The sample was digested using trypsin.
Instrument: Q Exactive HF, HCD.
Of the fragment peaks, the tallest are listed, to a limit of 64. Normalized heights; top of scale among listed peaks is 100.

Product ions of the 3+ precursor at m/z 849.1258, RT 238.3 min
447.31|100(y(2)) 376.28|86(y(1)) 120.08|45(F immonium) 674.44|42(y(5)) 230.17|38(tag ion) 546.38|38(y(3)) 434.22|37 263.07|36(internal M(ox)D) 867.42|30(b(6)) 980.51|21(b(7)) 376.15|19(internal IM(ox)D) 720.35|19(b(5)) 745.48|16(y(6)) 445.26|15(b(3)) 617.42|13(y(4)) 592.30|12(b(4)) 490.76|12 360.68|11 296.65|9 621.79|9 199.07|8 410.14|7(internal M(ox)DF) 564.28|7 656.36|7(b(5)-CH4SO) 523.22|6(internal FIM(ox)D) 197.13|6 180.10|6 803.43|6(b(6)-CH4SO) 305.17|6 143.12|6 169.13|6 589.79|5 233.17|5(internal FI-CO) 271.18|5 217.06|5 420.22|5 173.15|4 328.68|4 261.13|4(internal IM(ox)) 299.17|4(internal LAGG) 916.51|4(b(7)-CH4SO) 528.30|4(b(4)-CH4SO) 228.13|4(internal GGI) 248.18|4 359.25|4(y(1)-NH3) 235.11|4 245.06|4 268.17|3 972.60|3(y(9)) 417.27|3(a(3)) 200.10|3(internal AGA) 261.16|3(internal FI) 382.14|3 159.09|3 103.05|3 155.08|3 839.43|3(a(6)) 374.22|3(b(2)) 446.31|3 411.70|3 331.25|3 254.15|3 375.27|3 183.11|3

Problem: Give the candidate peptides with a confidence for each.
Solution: (tmt)-SGAM(ox)QFIM(ox)DFLAGGIAGAVAK(tmt)
Probability: 0.99
Other contenders: none found

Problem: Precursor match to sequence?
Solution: From the calculated m/z, 849.1235, an error of +2.7 ppm follows.

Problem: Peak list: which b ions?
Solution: b2, b3, b4, b5, b6 and b7.

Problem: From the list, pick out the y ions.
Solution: y1, y2, y3, y4, y5, y6 and y9.

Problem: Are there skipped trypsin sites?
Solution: No missed cleavages.